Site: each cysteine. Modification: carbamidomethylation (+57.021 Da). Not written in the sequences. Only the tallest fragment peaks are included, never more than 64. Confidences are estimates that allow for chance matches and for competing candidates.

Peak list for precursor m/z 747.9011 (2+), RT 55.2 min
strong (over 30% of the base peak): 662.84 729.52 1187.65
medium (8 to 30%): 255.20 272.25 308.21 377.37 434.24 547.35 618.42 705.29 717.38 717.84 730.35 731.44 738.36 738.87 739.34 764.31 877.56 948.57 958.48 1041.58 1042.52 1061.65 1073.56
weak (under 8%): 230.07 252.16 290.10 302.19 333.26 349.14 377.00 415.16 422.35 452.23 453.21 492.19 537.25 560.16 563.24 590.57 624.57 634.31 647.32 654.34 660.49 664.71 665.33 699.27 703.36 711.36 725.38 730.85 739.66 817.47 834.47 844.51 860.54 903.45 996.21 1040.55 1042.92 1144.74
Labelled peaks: 333.26 (y3) | 434.24 (y4) | 547.35 (y5) | 618.42 (y6) | 731.44 (y7) | 844.51 (y8) | 958.48 (y9) | 1073.56 (y10) | 1187.65 (y11) | 662.84 (y12^2) | 308.21 (b3) | 422.35 (b4) | 537.25 (b5) | 764.31 (b7) | 877.56 (b8) | 948.57 (b9) | 1061.65 (b10) | 290.10 (b3-18) | 634.31 (b6-17) | 860.54 (b8-17) | 1144.74 (b11-18) | 738.87 (precursor-18^2)
Putative peptide: AVHNDNIIAITSAR (99%)
Modifications: none | Chemical formula: C63H107N21O21 | Calculated mass: 1493.7950 Da | Mass error: -4.9 ppm | Bonds covered: 10 of 13 | Order not shown by the fragments: A1-V2, S12-R14

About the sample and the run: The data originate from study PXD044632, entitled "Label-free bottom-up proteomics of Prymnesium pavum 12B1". Sample: Prymnesium parvum. Sample conditions: strain: 12B1; material: lyophilized cell pellet; extract: tryptic peptides (urea/SDS lysate). The proteins underwent trypsin digestion. Which instrument and fragmentation? Orbitrap Fusion and CID. Expect fragment mass errors of up to 0.5 m/z.